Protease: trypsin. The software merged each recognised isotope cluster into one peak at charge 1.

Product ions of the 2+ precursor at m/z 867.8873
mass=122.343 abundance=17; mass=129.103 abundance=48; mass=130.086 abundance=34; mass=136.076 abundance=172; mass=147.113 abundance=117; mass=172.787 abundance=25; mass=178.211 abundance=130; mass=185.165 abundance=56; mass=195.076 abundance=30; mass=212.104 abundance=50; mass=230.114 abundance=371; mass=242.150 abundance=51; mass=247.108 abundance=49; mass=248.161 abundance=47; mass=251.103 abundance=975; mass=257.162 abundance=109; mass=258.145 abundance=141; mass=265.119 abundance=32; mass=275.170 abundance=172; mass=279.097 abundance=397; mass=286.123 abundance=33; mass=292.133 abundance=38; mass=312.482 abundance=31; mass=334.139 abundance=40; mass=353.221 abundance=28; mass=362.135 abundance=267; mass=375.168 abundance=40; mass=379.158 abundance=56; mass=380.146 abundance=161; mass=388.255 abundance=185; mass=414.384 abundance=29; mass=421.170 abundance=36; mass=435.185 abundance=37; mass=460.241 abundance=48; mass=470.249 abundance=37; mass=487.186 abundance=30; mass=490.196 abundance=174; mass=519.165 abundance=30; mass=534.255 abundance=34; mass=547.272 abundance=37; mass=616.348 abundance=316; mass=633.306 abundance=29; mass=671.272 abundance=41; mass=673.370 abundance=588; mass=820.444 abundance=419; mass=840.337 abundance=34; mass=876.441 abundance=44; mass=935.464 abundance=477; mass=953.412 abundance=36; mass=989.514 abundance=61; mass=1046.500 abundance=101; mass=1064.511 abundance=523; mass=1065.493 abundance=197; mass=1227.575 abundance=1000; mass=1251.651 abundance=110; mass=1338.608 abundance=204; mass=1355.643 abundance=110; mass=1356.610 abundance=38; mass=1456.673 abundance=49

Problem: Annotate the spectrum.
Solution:
y1-H2O 129.10
y1-NH3 130.09
imm(Y) 136.08
y1 147.11
internal TQ-H2O 212.10
internal TQ 230.11
internal LQ 242.15
internal YT-H2O 247.11
a2 251.10
y2-H2O 257.16
y2-NH3 258.15
internal YT 265.12
y2 275.17
b2 279.10
internal GPM 286.12
b3-H2O 362.14
b3 380.15
y3 388.26
internal QYE 421.17
b4-H2O 490.20
y5 616.35
b5 671.27
y6 673.37
y7 820.44
y8 935.46
y9-H2O 1046.50
y9 1064.51
y10 1227.58
y11-NH3 1338.61
y11 1355.64
y12 1456.67

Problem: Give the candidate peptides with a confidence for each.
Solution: DYTQYEDFGPMLQK
How sure: 99%

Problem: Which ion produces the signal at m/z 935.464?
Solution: At m/z 935.464: y8, corresponding to the last 8 residues (DFGPMLQK), charge 1+.

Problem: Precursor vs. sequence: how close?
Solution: Taking 867.8876 as the calculated m/z, the error equals -0.4 ppm.